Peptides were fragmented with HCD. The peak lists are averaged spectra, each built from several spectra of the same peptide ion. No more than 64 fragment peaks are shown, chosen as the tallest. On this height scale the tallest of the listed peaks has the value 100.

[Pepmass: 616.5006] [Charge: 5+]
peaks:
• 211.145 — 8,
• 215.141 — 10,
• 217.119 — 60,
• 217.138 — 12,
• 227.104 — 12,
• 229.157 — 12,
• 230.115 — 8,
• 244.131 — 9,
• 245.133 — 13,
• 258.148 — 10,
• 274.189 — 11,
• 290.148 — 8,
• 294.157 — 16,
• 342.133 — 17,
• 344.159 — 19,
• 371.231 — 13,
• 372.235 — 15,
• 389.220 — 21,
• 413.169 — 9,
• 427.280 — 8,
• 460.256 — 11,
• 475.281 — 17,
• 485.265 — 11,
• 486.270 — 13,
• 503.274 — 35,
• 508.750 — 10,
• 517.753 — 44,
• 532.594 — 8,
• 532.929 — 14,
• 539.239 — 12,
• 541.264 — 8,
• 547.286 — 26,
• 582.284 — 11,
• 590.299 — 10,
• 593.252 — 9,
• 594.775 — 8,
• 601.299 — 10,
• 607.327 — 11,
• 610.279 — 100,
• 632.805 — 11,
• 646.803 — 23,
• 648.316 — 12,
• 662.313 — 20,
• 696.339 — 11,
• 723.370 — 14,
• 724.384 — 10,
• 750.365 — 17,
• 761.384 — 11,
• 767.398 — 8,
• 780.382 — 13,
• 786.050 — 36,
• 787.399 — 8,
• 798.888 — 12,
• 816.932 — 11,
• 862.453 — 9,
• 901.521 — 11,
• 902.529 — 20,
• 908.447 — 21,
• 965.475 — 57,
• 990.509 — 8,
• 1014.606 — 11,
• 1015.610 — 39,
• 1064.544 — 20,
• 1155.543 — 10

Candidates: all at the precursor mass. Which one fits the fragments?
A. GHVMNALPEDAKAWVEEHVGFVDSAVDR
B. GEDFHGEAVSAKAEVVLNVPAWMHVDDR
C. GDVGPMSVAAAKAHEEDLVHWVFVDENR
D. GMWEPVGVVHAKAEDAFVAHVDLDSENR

GHVMNALPEDAKAWVEEHVGFVDSAVDR, candidate A. Ion matches (b and y): 16 for A, 1 for B, 5 for C and 2 for D.

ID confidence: very high
Identified fragments: 610.279 [b_6], 965.475 [y_9], 786.050 [y_21^3], 547.286 [y_5], 389.220 [y_3], 908.447 [y_8], 1064.544 [y_10], 662.313 [y_6], 342.133 [int. PED], 294.157 [b_3], 723.370 [b_7], 539.239 [b_5], 582.284 [y_15^3], 460.256 [y_4], 761.384 [y_7], 258.148 [int. SAV], 601.299 [y_11^2], 724.384 [b_7+i], 593.252 [b_6-NH3], 413.169 [int. PEDA], 290.148 [y_2], 541.264 [int. PEDAK]